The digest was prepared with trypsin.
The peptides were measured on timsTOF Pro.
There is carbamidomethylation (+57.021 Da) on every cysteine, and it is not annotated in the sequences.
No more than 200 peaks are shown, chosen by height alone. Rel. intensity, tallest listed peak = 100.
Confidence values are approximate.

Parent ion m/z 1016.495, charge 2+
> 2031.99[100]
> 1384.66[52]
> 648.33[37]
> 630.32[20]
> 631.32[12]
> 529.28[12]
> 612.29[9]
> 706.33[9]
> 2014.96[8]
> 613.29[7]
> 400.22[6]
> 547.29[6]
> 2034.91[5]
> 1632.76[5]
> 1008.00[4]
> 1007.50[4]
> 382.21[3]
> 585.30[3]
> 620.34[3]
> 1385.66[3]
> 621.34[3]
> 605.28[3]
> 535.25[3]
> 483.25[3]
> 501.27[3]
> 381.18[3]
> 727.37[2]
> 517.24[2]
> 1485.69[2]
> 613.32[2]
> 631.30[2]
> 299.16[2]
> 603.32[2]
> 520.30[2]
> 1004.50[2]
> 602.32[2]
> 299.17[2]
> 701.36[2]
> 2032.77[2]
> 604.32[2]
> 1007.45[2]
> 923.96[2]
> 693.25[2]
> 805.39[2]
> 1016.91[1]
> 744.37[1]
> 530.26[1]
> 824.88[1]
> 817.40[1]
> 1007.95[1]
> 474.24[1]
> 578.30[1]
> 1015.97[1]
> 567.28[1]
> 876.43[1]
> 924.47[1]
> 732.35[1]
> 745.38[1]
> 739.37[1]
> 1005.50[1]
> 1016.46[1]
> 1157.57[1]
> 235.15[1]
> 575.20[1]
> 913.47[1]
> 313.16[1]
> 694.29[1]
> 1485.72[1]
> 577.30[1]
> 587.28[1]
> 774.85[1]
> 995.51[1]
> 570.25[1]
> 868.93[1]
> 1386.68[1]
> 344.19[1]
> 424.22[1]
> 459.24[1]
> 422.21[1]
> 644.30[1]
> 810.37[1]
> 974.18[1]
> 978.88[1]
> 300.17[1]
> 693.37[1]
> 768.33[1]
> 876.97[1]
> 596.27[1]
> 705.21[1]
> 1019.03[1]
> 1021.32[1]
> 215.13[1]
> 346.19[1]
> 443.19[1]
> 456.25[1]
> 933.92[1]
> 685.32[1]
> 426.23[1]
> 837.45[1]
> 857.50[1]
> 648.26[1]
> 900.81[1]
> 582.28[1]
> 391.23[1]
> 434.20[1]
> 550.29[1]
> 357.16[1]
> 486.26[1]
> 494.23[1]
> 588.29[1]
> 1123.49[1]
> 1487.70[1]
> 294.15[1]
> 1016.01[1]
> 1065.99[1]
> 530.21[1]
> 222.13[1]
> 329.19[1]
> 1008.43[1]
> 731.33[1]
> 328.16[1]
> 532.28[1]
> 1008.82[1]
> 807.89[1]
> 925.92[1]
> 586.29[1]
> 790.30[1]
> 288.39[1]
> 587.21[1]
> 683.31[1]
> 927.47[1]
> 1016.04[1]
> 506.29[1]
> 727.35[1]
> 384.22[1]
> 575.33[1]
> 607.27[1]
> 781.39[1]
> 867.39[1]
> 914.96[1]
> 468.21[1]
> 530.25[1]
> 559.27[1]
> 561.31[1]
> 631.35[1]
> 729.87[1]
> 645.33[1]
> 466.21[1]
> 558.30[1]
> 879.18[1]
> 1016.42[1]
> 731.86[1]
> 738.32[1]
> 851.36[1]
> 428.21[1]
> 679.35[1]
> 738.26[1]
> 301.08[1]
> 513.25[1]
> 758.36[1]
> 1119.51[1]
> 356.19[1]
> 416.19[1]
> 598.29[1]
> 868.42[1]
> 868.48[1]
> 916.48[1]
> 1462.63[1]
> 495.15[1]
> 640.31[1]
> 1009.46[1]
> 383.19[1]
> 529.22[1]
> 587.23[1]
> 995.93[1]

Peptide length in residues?
Residue count: 20.

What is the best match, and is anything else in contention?
* ANLTFTPPADGAAVTMQNGR - 99%

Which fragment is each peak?
299.17 b3+
346.19 y3+
381.18 int. PPAD
382.21 b4-H2O+
383.19 b4-NH3+
400.22 b4+
474.24 y4+
494.23 y10-NH3++
529.28 b5-H2O+
530.26 b5-NH3+
547.29 b5+
605.28 y5+
620.34 a6+
630.32 b6-H2O+
631.30 b6-NH3+
631.32 b6-H2O+ isotope
644.30 y13++
648.33 b6+
706.33 y6+
727.37 b7-H2O+
745.38 b7+
805.39 y7+
807.89 y16-H2O++
876.43 y8+
913.47 b9+
914.96 y18-H2O++
923.96 y18++
1004.50 y10+
1005.50 y10+ isotope
1007.50 p-H2O++
1008.00 p-H2O++ isotope
1119.51 y11+
1384.66 y14+
1385.66 y14+ isotope
1485.69 y15+
1632.76 y16+
2031.99 p+

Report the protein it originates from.
Isocitrate dehydrogenase [NADP] (Amuc_1880, B2UN83), residues 2 to 21.

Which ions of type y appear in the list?
y3, y4, y5, y6, y7, y8, y10, y11, y13, y14, y15, y16 and y18.

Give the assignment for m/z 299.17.
Peak at m/z 299.17, assigned b3+: the first 3 residues (ANL), charge 1+.

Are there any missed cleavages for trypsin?
No missed cleavages.